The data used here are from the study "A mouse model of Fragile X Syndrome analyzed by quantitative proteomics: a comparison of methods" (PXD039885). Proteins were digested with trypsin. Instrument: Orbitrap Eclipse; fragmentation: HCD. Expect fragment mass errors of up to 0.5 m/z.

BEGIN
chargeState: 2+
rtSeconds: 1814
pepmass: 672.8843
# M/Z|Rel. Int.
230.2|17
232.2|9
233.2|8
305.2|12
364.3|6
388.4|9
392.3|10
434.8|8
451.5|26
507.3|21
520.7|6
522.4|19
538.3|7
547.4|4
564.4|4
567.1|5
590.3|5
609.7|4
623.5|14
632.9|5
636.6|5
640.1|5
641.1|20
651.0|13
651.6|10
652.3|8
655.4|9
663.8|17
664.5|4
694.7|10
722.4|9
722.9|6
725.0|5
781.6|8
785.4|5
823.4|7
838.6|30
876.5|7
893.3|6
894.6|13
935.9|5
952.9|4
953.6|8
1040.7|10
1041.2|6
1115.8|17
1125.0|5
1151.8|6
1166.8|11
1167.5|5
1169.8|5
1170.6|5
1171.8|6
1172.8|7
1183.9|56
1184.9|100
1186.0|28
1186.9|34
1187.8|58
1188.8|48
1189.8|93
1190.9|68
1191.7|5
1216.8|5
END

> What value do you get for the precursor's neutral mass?
1343.754 Da, obtained as 2 × (m/z − 1.00728).

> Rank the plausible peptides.
[+304.2071]-SDGSATAK[+304.2071] - 99%

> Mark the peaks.
364.3 = a1, 392.3 = b1, 451.5 = y1, 507.3 = b2, 522.4 = y2, 564.4 = b3, 623.5 = y3, 651.6 = b4, 663.8 = p-18^2, 694.7 = y4, 722.4 = b5, 781.6 = y5, 823.4 = b6, 838.6 = y6, 876.5 = b7-18, 894.6 = b7, 953.6 = y7

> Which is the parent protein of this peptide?
E3 ubiquitin-protein ligase RBBP6 (Rbbp6, P97868), residues 1024 to 1031.

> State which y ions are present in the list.
y1, y2, y3, y4, y5, y6 and y7.

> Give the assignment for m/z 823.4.
The ion b6 accounts for m/z 823.4: the first 6 residues (SDGSAT), charge 1+.

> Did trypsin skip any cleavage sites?
Zero missed sites.